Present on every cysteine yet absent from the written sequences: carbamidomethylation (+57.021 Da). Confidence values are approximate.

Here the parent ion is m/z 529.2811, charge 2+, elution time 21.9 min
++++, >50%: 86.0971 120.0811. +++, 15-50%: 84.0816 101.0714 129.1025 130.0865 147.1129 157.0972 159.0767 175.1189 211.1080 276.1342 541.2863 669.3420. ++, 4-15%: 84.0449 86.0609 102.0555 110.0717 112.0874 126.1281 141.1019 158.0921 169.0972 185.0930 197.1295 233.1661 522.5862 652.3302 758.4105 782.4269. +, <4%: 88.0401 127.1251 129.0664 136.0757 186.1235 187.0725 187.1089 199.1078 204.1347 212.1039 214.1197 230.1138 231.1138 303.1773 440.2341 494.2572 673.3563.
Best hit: GAFIQTHQR
Confidence: 99%
Alternative assignments: none in contention
Calculated monoisotopic mass: 1056.5465 Da
Precursor error: +1.1 ppm
Share of listed intensity explained: 57%
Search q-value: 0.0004
Source protein: Intraflagellar transport protein 81 homolog (LMXM_33_0230, E9B4J1)
Residues: 176-184
Order not fixed by the main ion series: G1-A2
Peak assignments: immonium Q-NH3 at 84.0449; immonium L/I at 86.0971; a2 at 101.0714; immonium H at 110.0717; immonium R-NH3 at 112.0874; immonium F at 120.0811; b2 at 129.0664; y1-NH3 at 158.0921; y1 at 175.1189; internal QT-H2O at 212.1039; internal QT at 230.1138; b3 at 276.1342; y2 at 303.1773; y3 at 440.2341; y4 at 541.2863; y5 at 669.3420; y6 at 782.4269

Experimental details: This sample is of Leishmania mexicana MHOM/GT/2001/U1103 origin. Sample details: run type: fraction series; time: promastigote stage; material: deflagellated cell bodies; extract: detergent-soluble (1% octylglucoside supernatant); fraction: gel slice 3. enzyme=trypsin. The experiment used Q Exactive as its mass spectrometer.